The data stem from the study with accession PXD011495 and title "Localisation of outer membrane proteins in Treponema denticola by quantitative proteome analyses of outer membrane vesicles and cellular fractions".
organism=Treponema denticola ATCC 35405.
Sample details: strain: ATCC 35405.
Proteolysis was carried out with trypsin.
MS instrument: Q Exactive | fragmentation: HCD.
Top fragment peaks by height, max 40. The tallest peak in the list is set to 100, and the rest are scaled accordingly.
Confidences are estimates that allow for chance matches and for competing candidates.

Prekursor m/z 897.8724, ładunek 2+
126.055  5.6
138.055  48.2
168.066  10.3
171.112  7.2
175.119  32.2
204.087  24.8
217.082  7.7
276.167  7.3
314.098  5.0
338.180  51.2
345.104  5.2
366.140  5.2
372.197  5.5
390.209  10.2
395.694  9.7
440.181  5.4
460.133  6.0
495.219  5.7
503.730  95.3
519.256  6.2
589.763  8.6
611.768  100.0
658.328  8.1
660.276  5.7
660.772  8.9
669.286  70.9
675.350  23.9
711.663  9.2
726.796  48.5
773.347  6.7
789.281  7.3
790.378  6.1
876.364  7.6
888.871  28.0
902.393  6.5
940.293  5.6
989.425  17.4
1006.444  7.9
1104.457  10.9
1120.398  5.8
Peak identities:
y1+ +R 175.119
y2+ +T 276.167
y3+ +N 390.209
y5+ +ER 675.350
y6+ +D 790.378
y8+ +SE 1006.444
y8++ 503.730
y10++ +TD 611.768
y11++ +D 669.286
y12++ +D 726.796
b2+ +LG 171.112
b8+ 789.281
b11+ +SED 1120.398
y3-H2O+ 372.197
y5-NH3+ 658.328
y6-NH3+ 773.347
y7-NH3+ 902.393
y8-NH3+ 989.425
y8-NH3++ 495.219
y9-NH3+ 1104.457
y11-H2O++ 660.276
y11-NH3++ 660.772
b5-H2O+ 440.181
p-H2O++ 888.871
internal DT 217.082
internal GGDD 345.104
Proposed sequence: LGGDDDTDSEDERNTR
Conf.: high, 99%
Modifications: none
Calculated monoisotopic mass: 1793.7300 Da
Error: +0.1 ppm
Intensity explained: 73%
Bonds covered: 10 of 15
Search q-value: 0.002
From protein: Alpha-2-macroglobulin family protein (TDE_2137, Q73KT0)
Protein's organism: Treponema denticola
Measured neutral mass: 1793.730 Da
Order not shown by the fragments: L1-G2, G3-D4, T7-D8, S9-E10, E12-R13